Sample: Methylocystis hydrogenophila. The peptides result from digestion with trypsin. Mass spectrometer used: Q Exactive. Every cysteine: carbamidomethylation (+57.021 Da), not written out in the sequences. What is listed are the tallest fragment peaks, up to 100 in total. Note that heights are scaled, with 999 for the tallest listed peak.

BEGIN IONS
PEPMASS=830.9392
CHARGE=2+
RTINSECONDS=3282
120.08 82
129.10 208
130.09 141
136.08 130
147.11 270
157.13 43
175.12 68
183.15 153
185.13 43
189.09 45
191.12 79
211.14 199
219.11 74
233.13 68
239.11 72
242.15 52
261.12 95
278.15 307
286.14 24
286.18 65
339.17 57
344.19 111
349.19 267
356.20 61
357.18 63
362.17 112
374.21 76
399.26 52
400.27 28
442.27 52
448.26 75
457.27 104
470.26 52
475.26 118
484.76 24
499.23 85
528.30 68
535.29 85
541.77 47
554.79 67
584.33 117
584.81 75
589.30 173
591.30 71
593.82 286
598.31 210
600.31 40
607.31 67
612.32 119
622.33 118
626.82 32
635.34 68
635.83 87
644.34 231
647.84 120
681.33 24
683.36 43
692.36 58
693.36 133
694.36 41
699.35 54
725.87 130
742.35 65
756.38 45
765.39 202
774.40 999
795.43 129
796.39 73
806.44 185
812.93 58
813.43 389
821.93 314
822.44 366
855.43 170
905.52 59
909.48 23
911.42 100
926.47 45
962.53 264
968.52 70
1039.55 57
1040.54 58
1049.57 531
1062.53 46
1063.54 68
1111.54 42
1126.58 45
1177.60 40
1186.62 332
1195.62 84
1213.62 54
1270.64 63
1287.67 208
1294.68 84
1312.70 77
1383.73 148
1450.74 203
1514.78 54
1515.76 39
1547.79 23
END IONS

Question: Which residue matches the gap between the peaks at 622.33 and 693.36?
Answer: The interval measures 71.03 and matches alanine (A), residue mass 71.04.

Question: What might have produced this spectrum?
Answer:
  IPYTHSGVLASSVAMK, 99%

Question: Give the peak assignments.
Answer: y(1)-18 at 129.10, y(1)-17 at 130.09, Imm-Y at 136.08, y(1) at 147.11, internal-LA-28 at 157.13, a(2) at 183.15, internal-LA at 185.13, b(2) at 211.14, internal-TH at 239.11, y(2)-17 at 261.12, y(2) at 278.15, y(3) at 349.19, b(3)-18 at 356.20, internal-PYT at 362.17, b(3) at 374.21, y(4) at 448.26, b(4) at 475.26, b(9)(2+) at 484.76, internal-PYTH at 499.23, y(5) at 535.29, b(11)-18(2+) at 554.79, y(12)-18(2+) at 584.81, y(12)(2+) at 593.82, b(12)-18(2+) at 598.31, b(12)(2+) at 607.31, b(5) at 612.32, y(6) at 622.33, y(13)-18(2+) at 635.34, y(13)-17(2+) at 635.83, y(13)(2+) at 644.34, b(13)-18(2+) at 647.84, b(6)-18 at 681.33, b(14)-18(2+) at 683.36, b(14)(2+) at 692.36, y(7) at 693.36, b(6) at 699.35, y(14)(2+) at 725.87, y(15)-18(2+) at 765.39, y(15)(2+) at 774.40, y(8) at 806.44, prec-18(2+) at 821.93, prec-17(2+) at 822.44, b(8) at 855.43, y(9) at 905.52, y(10) at 962.53, b(9) at 968.52, b(10) at 1039.55, y(11) at 1049.57, b(11) at 1126.58, y(12) at 1186.62, b(12)-18 at 1195.62, b(12) at 1213.62, y(13)-17 at 1270.64, y(13) at 1287.67, b(13)-18 at 1294.68, b(13) at 1312.70, b(14) at 1383.73, y(14) at 1450.74, b(15) at 1514.78, y(15) at 1547.79

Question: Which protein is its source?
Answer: D-alanine--D-alanine ligase (ddl, A0A9W6GW83, Methylocystis echinoides), residues 81 to 96; it is shared, with other genes numbering 1.

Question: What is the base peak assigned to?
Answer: m/z: 774.40 | Ion: y(15)(2+) | Description: the last 15 residues (PYTHSGVLASSVAMK), charge 2+

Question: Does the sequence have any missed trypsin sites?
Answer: Zero.